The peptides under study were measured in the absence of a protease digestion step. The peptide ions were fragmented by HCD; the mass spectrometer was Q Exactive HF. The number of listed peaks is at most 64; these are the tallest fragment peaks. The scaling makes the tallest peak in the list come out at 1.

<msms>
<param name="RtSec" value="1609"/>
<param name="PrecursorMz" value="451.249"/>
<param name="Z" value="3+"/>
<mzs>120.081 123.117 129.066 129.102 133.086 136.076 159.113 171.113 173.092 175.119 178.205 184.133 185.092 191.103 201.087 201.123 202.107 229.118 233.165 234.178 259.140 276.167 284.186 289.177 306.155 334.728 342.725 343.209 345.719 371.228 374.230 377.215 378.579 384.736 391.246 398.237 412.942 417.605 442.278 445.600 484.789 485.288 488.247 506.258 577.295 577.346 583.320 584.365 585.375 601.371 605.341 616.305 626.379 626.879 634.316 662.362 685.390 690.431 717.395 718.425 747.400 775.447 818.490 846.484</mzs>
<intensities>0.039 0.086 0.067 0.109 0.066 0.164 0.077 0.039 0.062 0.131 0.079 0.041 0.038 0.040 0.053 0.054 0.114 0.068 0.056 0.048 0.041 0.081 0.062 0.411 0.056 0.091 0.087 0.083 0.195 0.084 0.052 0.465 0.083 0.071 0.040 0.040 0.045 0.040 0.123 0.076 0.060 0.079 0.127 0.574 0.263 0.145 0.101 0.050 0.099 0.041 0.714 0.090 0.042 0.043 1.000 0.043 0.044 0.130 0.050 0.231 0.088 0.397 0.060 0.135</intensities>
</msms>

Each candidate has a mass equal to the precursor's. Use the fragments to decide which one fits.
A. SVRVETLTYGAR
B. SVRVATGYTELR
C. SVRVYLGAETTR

Selected: C, SVRVYLGAETTR. The b and y ions that match come to 4 for A, 4 for B and 14 for C.

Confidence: 99%
Peak annotations: 634.316 y6, 605.341 b5, 506.258 y4, 377.215 y3, 775.447 b7, 577.295 y5, 718.425 b6, 136.076 immonium Y, 577.346 a5, 846.484 b8, 175.119 y1, 690.431 a6, 488.247 y4-H2O, 442.278 b4, 583.320 y10^2+, 616.305 y6-H2O, 747.400 y7, 343.209 b3, 276.167 y2, 159.113 a2, 129.066 internal GA, 173.092 internal AE-CO, 818.490 a8, 201.087 internal AE, 259.140 y2-NH3, 171.113 internal LG